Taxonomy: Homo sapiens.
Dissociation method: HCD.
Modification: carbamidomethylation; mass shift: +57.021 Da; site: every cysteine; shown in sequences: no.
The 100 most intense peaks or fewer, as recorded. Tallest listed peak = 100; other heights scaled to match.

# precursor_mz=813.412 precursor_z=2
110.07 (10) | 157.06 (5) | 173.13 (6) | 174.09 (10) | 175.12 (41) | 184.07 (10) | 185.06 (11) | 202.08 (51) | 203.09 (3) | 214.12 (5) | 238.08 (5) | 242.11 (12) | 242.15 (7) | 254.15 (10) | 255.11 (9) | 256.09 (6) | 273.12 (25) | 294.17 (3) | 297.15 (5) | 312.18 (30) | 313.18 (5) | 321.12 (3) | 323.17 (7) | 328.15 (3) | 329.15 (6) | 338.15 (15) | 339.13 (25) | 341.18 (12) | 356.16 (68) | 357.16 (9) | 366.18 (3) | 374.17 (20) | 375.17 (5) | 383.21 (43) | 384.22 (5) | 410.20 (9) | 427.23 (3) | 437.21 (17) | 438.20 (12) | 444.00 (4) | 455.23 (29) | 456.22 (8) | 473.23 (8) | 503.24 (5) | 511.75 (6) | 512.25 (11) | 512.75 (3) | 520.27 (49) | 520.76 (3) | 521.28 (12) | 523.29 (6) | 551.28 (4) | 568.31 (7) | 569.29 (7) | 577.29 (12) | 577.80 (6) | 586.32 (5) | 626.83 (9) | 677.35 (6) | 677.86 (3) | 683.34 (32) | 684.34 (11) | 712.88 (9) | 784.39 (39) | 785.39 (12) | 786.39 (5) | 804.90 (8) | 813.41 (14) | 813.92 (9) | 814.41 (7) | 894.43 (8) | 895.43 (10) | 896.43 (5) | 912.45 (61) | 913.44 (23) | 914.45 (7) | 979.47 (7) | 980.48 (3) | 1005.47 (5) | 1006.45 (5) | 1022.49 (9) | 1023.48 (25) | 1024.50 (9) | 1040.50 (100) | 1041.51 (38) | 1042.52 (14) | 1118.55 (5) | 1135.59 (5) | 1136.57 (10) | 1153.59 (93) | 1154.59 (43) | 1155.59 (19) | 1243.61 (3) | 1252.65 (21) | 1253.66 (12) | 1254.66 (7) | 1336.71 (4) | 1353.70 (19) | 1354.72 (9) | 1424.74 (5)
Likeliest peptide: NSATVLQQTYHAHR (confidence 0.99)
Modifications: none
Molecular formula: C69H108N24O22
Theoretical neutral mass: 1624.8070 Da
Protein match: Urokinase-type plasminogen activator (PLAU, P00749)
Organism: Homo sapiens
Observed mass: 1624.809 Da
Residues whose order the peaks leave open: N1-S2
Fragment assignments:
110.07  H immonium
174.09  a2
175.12  y1
184.07  b2-H2O
185.06  b2-NH3
202.08  b2
203.09  b2 13C
242.15  internal LQ
255.11  b3-H2O
256.09  b3-NH3
273.12  b3
294.17  y2-H2O
312.18  y2
313.18  y2 13C
356.16  b4-H2O
357.16  b4-H2O 13C
374.17  b4
375.17  b4 13C
383.21  y3
384.22  y3 13C
455.23  b5-H2O
473.23  b5
503.24  y4-NH3
511.75  y8-H2O^2
520.27  y4
520.76  y8^2
521.28  y4 13C
568.31  b6-H2O
569.29  b6-NH3
577.29  y9^2
577.80  y9^2 13C
586.32  b6
626.83  y10^2
677.35  y11^2
677.86  y11^2 13C
683.34  y5
684.34  y5 13C
712.88  y12^2
784.39  y6
785.39  y6 13C
786.39  y6 13C2
804.90  p-NH3^2
894.43  y7-H2O
912.45  y7
913.44  y7 13C
914.45  y7 13C2
1022.49  y8-H2O
1023.48  y8-NH3
1040.50  y8
1041.51  y8 13C
1042.52  y8 13C2
1135.59  y9-H2O
1136.57  y9-NH3
1153.59  y9
1154.59  y9 13C
1155.59  y9 13C2
1243.61  b11
1252.65  y10
1253.66  y10 13C
1353.70  y11
1424.74  y12